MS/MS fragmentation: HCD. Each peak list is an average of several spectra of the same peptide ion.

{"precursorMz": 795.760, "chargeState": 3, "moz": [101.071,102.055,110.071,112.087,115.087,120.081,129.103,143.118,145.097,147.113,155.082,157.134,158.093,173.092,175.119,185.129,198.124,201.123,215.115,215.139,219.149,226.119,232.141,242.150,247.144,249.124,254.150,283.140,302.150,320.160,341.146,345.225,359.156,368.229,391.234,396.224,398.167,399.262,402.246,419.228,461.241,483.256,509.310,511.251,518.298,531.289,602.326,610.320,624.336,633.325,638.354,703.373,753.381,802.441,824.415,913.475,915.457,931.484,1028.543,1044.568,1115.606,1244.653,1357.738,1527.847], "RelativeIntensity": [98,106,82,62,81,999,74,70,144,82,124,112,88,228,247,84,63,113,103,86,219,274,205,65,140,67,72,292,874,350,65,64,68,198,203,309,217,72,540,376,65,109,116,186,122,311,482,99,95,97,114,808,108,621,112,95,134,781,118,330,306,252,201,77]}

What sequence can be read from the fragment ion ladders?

The precursor appears at m/z 795.760 with charge 3+; its neutral mass is 2384.258 Da.

y series, C-terminal end first, starting from the mass of water plus a proton (19.018):
y1 175.119: +156.101 = R
y2 232.141: +57.022 = G
y3 345.225: +113.084 = L/I
y4 402.246: +57.021 = G
y5 531.289: +129.043 = E
y6 602.326: +71.037 = A
y7 703.373: +101.047 = T
y8 802.441: +99.068 = V
y9 931.484: +129.043 = E
y10 1044.568: +113.084 = L/I
y11 1115.606: +71.038 = A
y12 1244.653: +129.047 = a gap consistent with E
y13 1357.738: +113.085 = L/I
y15 1527.847: +170.109 = a gap (could be A + V, or G + L/I, in either order)
Mass difference, last y ion to MH+: 857.42 = a gap of unknown composition

b ions, from the N-terminus, starting at a proton (1.007):
b2 173.092: +172.085 = a gap (could be A + T, in either order)
b3 320.160: +147.068 = F
b4 419.228: +99.068 = V
b5 518.298: +99.070 = V
b6 633.325: +115.027 = D
b? 915.457: +282.132 = a gap of unknown composition
b? 1028.543: +113.086 = L/I

Across the two ladders, b 633.325 to the complement of y 1527.847: 225.10 = a gap (could be P + Q, in either order)
Across the two ladders, b 915.457 to the complement of y 1527.847: 57.03 = G

Combined: <172.085>FVVD<225.10>GLL<129.047>ALEVTAEGLGR. These steps give only the mass of each gap. L stands for leucine or isoleucine, which have the same mass.

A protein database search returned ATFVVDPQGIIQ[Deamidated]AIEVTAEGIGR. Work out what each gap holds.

172.085: AT, 172.085 by calculation
225.10: PQ, 225.111 by calculation
129.047: Q[Deamidated], 129.043 by calculation
Its calculated mass is 2384.259 Da, and the precursor gives 2384.258.

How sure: 0.99
Fragment annotation:
| m/z | ion |
|---|---|
| 175.12 | y1 |
| 232.14 | y2 |
| 345.23 | y3 |
| 402.25 | y4 |
| 531.29 | y5 |
| 602.33 | y6 |
| 703.37 | y7 |
| 802.44 | y8 |
| 931.48 | y9 |
| 1044.57 | y10 |
| 1115.61 | y11 |
| 1244.65 | y12 |
| 1357.74 | y13 |
| 1527.85 | y15 |
| 173.09 | b2 |
| 320.16 | b3 |
| 419.23 | b4 |
| 518.30 | b5 |
| 633.33 | b6 |
| 915.46 | b9 |
| 1028.54 | b10 |
| 158.09 | y1-NH3 |
| 215.12 | y2-NH3 |
| 913.48 | y9-H2O |
| 155.08 | b2-H2O |
| 302.15 | b3-H2O |
| 145.10 | a2 |
| 391.23 | a4 |
| 157.13 | int(AI-CO) |
| 185.13 | int(AI) |
| 198.12 | int(PQ-CO) |
| 201.12 | int(VT) |
| 219.15 | int(FV-CO) |
| 226.12 | int(PQ) |
| 247.14 | int(FV) |
| 249.12 | int(TF) |
| 283.14 | int(PQG) |
| 341.15 | int(DPQ) |
| 359.16 | int(TAEG) |
| 396.22 | int(PQGI) |
| 398.17 | int(DPQG) |
| 461.24 | int(FVVD) |
| 509.31 | int(PQGII) |
| 638.35 | int(PQGIIQ[Deamidated]) |
| 101.07 | imm(Q) |
| 102.06 | imm(E) |
| 112.09 | imm(R-NH3) |
| 120.08 | imm(F) |